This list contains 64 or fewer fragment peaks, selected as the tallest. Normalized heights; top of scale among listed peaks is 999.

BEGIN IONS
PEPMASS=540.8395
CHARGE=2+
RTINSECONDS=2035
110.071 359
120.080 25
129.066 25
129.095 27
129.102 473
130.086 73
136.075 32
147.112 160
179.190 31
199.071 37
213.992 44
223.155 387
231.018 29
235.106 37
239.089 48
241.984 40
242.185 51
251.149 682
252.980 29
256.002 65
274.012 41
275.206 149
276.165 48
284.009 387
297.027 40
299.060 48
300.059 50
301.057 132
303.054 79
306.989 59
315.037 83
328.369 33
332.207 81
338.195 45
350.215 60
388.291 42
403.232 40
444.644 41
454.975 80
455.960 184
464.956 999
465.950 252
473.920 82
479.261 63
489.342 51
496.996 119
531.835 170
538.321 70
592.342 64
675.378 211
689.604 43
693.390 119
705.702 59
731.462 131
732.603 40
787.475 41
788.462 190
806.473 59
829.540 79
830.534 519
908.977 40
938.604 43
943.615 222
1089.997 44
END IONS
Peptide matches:
- HLVQ(deam)ITIKK, 0.99
Calculated monoisotopic mass: 1079.6703 Da | Precursor mass error: -5.4 ppm | Share of listed intensity explained: 54% | Protein: Translation initiation factor IF-3, mitochondrial (MTIF3, Q9H2K0) | Residues: 187-195 | Taxon: Homo sapiens | Stretches of unproven order: none
Labelled peaks: {"251.15": "b2", "830.53": "y7", "129.10": "y1-18", "223.16": "a2", "110.07": "immonium H", "943.62": "y8", "675.38": "b6-18", "788.46": "b7-18", "531.84": "prec-18(2+)", "147.11": "y1", "275.21": "y2", "731.46": "y6", "693.39": "b6", "332.21": "b3-18", "130.09": "y1-17", "592.34": "b5", "479.26": "b4", "350.22": "b3", "806.47": "b7", "242.19": "internal IK", "489.34": "y4", "338.20": "b6-18(2+)", "388.29": "y3"}

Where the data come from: Sample from Homo sapiens. Protein digestion was performed with trypsin. Fragmentation used: HCD.